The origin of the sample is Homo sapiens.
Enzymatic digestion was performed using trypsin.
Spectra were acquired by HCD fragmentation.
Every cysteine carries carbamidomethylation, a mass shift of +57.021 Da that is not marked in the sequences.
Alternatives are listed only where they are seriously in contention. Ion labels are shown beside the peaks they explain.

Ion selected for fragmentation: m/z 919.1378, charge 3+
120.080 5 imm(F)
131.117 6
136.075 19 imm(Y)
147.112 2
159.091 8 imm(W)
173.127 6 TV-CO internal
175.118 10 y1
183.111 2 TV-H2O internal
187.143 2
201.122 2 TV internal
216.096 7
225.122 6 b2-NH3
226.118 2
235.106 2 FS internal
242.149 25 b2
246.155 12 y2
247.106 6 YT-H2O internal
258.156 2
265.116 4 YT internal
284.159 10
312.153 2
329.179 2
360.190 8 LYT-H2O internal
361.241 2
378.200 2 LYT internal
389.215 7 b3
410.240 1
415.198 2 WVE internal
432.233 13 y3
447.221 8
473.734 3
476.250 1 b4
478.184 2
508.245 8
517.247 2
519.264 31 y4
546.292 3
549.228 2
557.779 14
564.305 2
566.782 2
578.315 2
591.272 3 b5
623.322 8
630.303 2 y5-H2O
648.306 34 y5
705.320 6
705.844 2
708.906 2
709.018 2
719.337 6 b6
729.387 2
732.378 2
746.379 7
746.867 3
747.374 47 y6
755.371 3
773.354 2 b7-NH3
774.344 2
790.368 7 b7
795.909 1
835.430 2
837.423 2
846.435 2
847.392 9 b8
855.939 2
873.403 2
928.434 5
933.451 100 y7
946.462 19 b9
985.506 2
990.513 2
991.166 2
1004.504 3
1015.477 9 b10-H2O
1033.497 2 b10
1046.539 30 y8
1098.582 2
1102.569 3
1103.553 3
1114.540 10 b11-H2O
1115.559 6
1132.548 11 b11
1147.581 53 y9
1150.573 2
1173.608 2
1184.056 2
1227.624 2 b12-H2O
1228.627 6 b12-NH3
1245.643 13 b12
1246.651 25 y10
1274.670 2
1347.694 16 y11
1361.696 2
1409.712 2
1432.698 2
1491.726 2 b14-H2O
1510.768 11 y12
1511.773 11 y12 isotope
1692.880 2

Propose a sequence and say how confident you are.
LQFSDQAGVSVLYTVTLWVESWAR
Probability correct: 99%
Close rivals: -

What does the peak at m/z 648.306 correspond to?
The m/z 648.306 peak is y5, meaning the last 5 residues (ESWAR), charge 1+.

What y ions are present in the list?
y1, y2, y3, y4, y5, y6, y7, y8, y9, y10, y11 and y12.

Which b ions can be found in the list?
b2, b3, b4, b5, b6, b7, b8, b9, b10, b11 and b12.

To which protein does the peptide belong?
Interleukin-12 receptor subunit beta-1 (IL12RB1, P42701), residues 97 to 120.